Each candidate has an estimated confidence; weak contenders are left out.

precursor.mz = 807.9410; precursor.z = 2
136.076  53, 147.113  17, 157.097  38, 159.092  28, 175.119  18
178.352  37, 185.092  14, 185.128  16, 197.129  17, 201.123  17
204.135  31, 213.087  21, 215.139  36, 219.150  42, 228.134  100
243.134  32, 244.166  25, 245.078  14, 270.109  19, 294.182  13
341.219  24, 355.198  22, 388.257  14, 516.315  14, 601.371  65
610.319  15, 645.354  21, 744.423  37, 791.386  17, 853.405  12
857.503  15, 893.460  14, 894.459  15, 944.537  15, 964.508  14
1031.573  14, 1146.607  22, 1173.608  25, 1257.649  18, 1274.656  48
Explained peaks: 147.11 (y1 +K) | 204.14 (y2 +G) | 388.26 (y4 +AL) | 516.32 (y5 +Q) | 645.35 (y6 +E) | 744.42 (y7 +V) | 857.50 (y8 +I) | 944.54 (y9 +S) | 1173.61 (y11 +DN) | 1274.66 (y12 +T) | 157.10 (b1 +[Carbamyl]-I) | 228.13 (b2 +A) | 341.22 (b3 +L) | 1257.65 (y12-NH3) | 185.13 (int(AL)) | 197.13 (int(LT-H2O)) | 201.12 (int(SI)) | 215.14 (int(LT))
Call: [Carbamyl]-IALTDNSIVEQALGK [0.90]
Modified residues: carbamylation on the N-terminus; Calculated monoisotopic mass: 1613.8625 Da; Precursor error: +3.1 ppm; Explained intensity: 49%; Bond coverage: 12 of 14; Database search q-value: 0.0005; Protein's organism: Arabidopsis thaliana; Neutral mass: 1613.867 Da

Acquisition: Source species: Arabidopsis thaliana. Label-free proteomics of Arabidopsis seedlings overexpressing AtYchF1 or AtRPS7 in their respective knockdown mutant backgrounds. Lines expressing interaction-deficient mutant forms are included to assess the functional significance of the YchF1–RPS7 interaction, with Columbia wild type as a control. Total protein from 11-day-old whole seedlings, chloroform-methanol precipitation, urea lysis, DTT/iodoacetamide, overnight tryptic digestion, C18 desalting; label-free LC-MS/MS on an Orbitrap Fusion Lumos. Recorded for this sample: material: whole seedlings; time: 11 days old. Digested with trypsin. Data were collected with HCD fragmentation on Orbitrap Fusion Lumos.